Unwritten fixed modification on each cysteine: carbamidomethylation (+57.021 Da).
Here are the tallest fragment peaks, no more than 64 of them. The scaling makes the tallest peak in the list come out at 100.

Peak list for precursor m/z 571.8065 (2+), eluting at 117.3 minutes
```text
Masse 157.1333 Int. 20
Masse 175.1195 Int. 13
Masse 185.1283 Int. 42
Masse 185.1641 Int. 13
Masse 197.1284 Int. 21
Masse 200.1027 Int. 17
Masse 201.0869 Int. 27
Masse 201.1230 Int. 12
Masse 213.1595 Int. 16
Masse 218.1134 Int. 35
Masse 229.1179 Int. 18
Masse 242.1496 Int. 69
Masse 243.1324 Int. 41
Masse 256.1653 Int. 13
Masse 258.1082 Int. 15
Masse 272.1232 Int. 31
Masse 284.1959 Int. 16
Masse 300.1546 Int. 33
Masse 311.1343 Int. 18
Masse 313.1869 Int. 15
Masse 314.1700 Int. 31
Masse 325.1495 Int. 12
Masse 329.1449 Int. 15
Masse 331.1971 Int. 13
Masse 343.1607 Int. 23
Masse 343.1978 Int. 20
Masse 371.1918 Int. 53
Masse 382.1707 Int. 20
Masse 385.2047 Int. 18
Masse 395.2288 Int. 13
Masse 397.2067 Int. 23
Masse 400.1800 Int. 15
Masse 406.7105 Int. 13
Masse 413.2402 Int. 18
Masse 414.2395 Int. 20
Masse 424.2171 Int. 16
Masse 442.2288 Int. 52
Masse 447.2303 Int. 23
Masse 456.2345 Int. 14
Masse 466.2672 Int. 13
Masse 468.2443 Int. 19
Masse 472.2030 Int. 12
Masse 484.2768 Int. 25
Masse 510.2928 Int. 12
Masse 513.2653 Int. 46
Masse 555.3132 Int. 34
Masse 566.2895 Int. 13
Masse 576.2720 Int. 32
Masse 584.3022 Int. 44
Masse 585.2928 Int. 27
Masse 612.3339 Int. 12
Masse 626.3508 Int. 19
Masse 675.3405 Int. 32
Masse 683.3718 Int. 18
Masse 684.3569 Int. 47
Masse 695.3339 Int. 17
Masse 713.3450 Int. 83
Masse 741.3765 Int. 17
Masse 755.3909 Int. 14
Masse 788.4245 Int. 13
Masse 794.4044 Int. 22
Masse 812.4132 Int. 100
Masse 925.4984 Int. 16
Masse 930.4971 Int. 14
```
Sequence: GALEAAAEVLAAG - 0.99
Mods: none
Elemental formula: C49H83N13O18
Share of listed intensity explained: 53%
Backbone bonds with an ion: 8 of 12
Species: Ruegeria pomeroyi
Measured neutral mass: 1141.598 Da
Fragment annotation: 200.10 y(3)-H2O; 218.11 y(3); 242.15 b(3); 256.17 int LAA; 272.12 int EAA; 284.20 int VLA; 300.15 int AEV; 313.19 y(4)-H2O; 314.17 int ALE; 331.20 y(4); 343.16 int EAAA; 343.20 a(4); 371.19 b(4); 385.20 int ALEA; 413.24 int AEVL; 424.22 b(5)-H2O; 442.23 b(5); 513.27 b(6); 566.29 b(7)-H2O; 584.30 b(7); 612.33 y(7)-H2O; 683.37 y(8)-H2O; 695.33 b(8)-H2O; 713.35 b(8); 794.40 b(9)-H2O; 812.41 b(9); 925.50 b(10)
Further peaks fit a co-eluting peptide: TTTAINLAAALVESGQR (3+), giving 175.12 y(1); 447.23 y(4); 576.27 y(5); 675.34 y(6); 788.42 y(7); 930.50 y(9)

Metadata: The study covers Alteromonas macleodii and Ruegeria pomeroyi DSS-3. Conditions of this sample: strain: DSS-3; material: cells; medium: acetate. Cleaved with trypsin. The experiment used Orbitrap Fusion as its mass spectrometer.